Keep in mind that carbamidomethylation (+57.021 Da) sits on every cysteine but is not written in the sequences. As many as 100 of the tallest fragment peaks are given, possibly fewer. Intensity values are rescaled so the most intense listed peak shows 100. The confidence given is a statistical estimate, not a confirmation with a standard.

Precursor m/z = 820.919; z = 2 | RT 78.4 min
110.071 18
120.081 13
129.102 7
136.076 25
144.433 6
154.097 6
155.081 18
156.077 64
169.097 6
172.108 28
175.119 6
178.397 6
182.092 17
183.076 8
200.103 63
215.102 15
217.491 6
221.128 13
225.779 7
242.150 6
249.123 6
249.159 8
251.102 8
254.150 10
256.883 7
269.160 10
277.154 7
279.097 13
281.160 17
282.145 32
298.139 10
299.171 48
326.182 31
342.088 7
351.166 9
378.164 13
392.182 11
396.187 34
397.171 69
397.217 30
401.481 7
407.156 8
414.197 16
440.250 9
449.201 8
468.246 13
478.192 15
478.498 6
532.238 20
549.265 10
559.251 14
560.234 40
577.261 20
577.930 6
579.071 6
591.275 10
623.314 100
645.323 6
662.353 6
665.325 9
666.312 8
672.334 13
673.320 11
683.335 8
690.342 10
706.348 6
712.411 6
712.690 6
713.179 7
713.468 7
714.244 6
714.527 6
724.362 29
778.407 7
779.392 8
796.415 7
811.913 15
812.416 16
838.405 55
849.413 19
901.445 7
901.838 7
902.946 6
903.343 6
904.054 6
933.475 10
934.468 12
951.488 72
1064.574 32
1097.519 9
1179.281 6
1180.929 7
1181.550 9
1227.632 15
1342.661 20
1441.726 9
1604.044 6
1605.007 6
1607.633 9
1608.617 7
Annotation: immonium H at 110.071; immonium Y at 136.076; y(1)+ at 156.077; a(2)+ at 172.108; b(2)-H2O+ at 182.092; b(2)-NH3+ at 183.076; b(2)+ at 200.103; internal-VD at 215.102; internal-AGL at 242.150; internal-YI-CO at 249.159; internal-DY-CO at 251.102; y(2)+ at 269.160; internal-YI at 277.154; internal-DY at 279.097; b(3)-H2O+ at 281.160; b(3)-NH3+ at 282.145; internal-PEA at 298.139; b(3)+ at 299.171; y(3)+ at 326.182; internal-VDY at 378.164; internal-DYI at 392.182; b(4)-H2O+ at 396.187; b(4)-NH3+ at 397.171; y(4)+ at 397.217; b(4)+ at 414.197; internal-AVDY at 449.201; internal-PEAGL at 468.246; a(5)+ at 549.265; b(5)-H2O+ at 559.251; b(5)-NH3+ at 560.234; b(5)+ at 577.261; y(6)+ at 623.314; a(6)+ at 662.353; b(6)-H2O+ at 672.334; b(6)-NH3+ at 673.320; b(6)+ at 690.342; y(7)-H2O+ at 706.348; y(7)+ at 724.362; precursor-H2O++ at 811.913; precursor-H2O++ isotope at 812.416; y(8)+ at 838.405; y(9)-H2O+ at 933.475; y(9)-NH3+ at 934.468; y(9)+ at 951.488; y(10)+ at 1064.574; y(11)+ at 1227.632; y(12)+ at 1342.661; y(13)+ at 1441.726
Putative peptide: QAVDYIINTPEAGLH
Match probability: 99%
Monoisotopic mass: 1639.8206 Da
Cleavages seen: 12 of 14
Taxon: Phaffia rhodozyma

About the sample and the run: Sample origin: Phaffia rhodozyma. Experimental condition: strain: CBS 6938; material: cells; time: 12 h culture; extract: K-ε-GG ubiquitin remnant peptide enrichment. Cleaved with trypsin. Acquired on Q Exactive HF-X with HCD.